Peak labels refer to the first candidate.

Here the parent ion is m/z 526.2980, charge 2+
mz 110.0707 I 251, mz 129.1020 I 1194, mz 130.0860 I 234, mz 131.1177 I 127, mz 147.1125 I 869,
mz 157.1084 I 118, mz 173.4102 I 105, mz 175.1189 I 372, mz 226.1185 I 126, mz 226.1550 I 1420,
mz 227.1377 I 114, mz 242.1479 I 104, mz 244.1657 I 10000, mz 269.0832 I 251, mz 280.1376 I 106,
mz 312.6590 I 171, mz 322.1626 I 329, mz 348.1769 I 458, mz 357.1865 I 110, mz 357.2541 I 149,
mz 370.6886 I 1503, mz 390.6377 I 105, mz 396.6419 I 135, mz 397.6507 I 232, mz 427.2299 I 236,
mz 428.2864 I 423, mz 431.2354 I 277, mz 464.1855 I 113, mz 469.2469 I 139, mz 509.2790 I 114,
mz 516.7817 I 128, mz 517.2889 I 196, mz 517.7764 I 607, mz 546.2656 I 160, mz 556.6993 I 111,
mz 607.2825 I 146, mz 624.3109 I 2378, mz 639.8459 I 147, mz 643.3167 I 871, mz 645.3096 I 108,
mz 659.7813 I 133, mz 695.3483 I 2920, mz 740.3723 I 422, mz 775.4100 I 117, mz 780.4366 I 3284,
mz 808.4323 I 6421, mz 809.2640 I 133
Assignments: [(147.1125, "y1"), (244.1657, "y2"), (357.2541, "y3"), (428.2864, "y4"), (509.2790, "b5"), (624.3109, "b6"), (312.6590, "b6(2+)"), (695.3483, "b7"), (348.1769, "b7(2+)"), (808.4323, "b8"), (129.1020, "y1-H2O"), (130.0860, "y1-NH3"), (226.1550, "y2-H2O"), (227.1377, "y2-NH3"), (607.2825, "b6-NH3"), (780.4366, "a8"), (517.2889, "parent-H2O(2+)")]
Proposed peptide: RSPPADAIPK
Estimated probability: 99%
Lower-ranked matches: none in contention
Molecular formula: C46H78N14O14 | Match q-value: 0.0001 | Protein: Regulator of chromosome condensation (RCC1, P18754) | Precursor neutral mass: 1050.581 Da | Order taken from the database: R1-A5

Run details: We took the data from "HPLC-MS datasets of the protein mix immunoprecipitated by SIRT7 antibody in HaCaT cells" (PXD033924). The specimen is from Homo sapiens. Sample details: strain: HaCaT; material: keratinocyte cell lysate; medium: DMEM with 10% fetal bovine serum. Digestion of the proteins employed trypsin. The measurements used Orbitrap Fusion as the mass spectrometer and HCD for fragmentation.